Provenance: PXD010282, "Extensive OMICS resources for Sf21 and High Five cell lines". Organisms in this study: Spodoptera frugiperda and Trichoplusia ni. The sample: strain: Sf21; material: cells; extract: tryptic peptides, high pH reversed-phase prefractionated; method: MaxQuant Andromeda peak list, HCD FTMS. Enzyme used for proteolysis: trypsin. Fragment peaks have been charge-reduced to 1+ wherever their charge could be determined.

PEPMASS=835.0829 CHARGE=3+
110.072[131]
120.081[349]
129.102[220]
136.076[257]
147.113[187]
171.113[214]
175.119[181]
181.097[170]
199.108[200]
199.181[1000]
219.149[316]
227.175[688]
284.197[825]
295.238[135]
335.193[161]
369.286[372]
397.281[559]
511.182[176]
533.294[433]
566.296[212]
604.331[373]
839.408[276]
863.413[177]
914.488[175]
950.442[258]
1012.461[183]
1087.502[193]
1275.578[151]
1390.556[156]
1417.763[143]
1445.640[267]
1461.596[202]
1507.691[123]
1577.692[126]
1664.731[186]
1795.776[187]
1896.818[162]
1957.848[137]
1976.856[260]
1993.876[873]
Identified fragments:
immonium H 110.072
y1-H2O 129.102
y1 147.113
int. LG 171.113
int. PT-H2O 181.097
int. PT 199.108
a2 199.181
b2 227.175
int. ILG 284.197
y3 335.193
a4 369.286
b4 397.281
y5 533.294
y6 604.331
y9 863.413
y10 950.442
y11 1087.502
y13 1275.578
y15-H2O 1445.640
y16 1577.692
y17 1664.731
y18 1795.776
y19 1896.818
y20-NH3 1976.856
y20 1993.876
Best match: IILGLPTMSNSTSTHSGSDAPTTSK (confident, 98%)
Molecular formula: C104H175N29O40S | Monoisotopic mass: 2502.2272 Da | Precursor mass error: -0.1 ppm | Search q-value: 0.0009 | Source protein: TBC1 domain family member 15 (LOC118265313, A0A9R0E9U1) | Location: 598-622 | Taxon: Spodoptera frugiperda | Stretches of unproven order: L3-G4, N10-T12, S13-T14, G17-D19, P21-T22, T23-S24